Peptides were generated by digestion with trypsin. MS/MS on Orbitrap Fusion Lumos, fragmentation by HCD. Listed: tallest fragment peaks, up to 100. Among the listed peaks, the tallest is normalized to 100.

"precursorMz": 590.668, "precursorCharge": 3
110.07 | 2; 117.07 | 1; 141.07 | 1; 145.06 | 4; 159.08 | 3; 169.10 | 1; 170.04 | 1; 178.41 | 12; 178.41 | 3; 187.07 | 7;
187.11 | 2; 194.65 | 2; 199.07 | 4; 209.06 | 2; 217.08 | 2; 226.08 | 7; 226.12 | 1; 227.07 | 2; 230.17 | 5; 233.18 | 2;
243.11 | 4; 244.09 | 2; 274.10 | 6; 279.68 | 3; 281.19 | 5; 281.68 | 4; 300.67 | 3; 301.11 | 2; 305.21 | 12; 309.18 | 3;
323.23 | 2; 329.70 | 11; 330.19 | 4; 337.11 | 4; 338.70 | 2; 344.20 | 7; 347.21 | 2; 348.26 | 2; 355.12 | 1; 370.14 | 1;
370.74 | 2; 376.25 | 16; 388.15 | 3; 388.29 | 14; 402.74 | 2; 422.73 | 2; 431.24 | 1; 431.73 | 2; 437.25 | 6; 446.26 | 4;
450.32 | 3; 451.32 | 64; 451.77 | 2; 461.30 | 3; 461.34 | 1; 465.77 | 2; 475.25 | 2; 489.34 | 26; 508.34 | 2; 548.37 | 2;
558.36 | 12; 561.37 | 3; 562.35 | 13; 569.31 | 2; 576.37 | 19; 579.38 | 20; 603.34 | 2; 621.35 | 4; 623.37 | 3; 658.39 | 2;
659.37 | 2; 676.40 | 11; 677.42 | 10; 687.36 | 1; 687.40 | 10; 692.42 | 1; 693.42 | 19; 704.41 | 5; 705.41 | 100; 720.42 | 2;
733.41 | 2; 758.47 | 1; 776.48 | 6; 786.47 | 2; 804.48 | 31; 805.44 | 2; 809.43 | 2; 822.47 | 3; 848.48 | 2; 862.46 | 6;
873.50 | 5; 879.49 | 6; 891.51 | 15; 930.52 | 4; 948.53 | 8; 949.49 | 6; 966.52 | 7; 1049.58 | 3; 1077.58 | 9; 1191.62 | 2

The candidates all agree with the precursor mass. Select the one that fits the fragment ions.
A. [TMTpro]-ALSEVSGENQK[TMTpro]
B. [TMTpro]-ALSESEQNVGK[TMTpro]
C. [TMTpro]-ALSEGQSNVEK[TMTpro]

Answer: A
Count the b and y ions that match: 16 for A, 6 for B and 5 for C.

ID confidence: 99%
Fragment assignments: 117.07: int. SG-CO, 145.06: int. SG, 159.08: int. GE-CO, 169.10: int. VS-H2O, 187.07: int. GE, 187.11: int. VS, 199.07: int. SE-H2O, 217.08: int. SE, 226.08: int. EN-H2O, 243.11: int. NQ, 244.09: int. EN, 274.10: int. SGE, 281.68: y2-NH3++, 301.11: int. GEN, 305.21: tag ion, 338.70: y3-NH3++, 347.21: y3++, 348.26: a1, 376.25: b1, 388.15: int. SGEN, 431.24: y5-H2O++, 431.73: y5-NH3++, 451.32: y1, 461.34: a2, 475.25: y6-NH3++, 489.34: b2, 548.37: a3, 558.36: b3-H2O, 561.37: y2-H2O, 562.35: y2-NH3, 576.37: b3, 579.38: y2, 676.40: y3-NH3, 677.42: a4, 687.40: b4-H2O, 693.42: y3, 705.41: b4, 776.48: a5, 786.47: b5-H2O, 804.48: b5, 805.44: y4-NH3, 822.47: y4, 862.46: y5-NH3, 873.50: b6-H2O, 879.49: y5, 891.51: b6, 930.52: b7-H2O, 948.53: b7, 949.49: y6-NH3, 966.52: y6, 1049.58: a8, 1077.58: b8, 1191.62: b9